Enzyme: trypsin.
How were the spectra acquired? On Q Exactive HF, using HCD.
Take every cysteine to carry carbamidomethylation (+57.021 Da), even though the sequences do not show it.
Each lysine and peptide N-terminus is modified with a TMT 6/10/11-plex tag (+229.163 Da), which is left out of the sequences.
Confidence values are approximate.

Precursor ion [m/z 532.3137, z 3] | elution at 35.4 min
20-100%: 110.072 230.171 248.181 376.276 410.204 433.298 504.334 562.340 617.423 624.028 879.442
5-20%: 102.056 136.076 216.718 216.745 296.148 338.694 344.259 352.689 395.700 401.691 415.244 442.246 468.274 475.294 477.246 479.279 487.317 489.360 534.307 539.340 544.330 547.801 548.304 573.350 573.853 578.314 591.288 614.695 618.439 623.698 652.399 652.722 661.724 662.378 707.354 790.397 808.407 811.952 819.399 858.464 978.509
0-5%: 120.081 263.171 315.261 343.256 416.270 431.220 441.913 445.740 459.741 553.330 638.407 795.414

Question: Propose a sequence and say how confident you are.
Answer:
  NAYETAVLQK | very strong, 99%

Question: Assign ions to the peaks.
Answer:
102.056,imm(E)
136.076,imm(Y)
230.171,tag ion
376.276,y1
504.334,y2
578.314,b3
617.423,y3
707.354,b4
790.397,b5-H2O
808.407,b5
879.442,b6
978.509,b7

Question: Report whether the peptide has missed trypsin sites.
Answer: No missed cleavages.